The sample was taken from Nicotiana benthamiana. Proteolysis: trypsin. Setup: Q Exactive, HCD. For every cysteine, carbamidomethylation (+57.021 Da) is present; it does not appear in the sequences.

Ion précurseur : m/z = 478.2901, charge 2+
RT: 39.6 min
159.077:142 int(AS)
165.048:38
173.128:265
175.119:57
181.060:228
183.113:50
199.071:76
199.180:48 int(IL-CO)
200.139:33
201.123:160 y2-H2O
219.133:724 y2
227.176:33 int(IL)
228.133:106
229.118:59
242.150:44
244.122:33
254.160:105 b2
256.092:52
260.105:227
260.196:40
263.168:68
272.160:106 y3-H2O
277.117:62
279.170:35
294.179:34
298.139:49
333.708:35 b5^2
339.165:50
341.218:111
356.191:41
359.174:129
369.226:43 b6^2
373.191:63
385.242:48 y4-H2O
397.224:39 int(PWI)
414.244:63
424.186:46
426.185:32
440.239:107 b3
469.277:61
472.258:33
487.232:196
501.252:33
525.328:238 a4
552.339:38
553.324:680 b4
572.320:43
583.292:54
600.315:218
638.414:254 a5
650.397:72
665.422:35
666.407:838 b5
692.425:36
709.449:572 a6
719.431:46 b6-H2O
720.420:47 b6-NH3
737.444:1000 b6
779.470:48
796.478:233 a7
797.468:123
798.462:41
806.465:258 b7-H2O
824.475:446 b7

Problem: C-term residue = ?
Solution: L/I, that is, leucine or isoleucine.

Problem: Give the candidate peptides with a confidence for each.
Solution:
#1 RPWILASL	very high

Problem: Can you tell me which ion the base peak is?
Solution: m/z 737.444 = b6; the first 6 residues (RPWILA), charge 1+.

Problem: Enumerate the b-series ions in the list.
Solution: b2, b3, b4, b5, b6 and b7.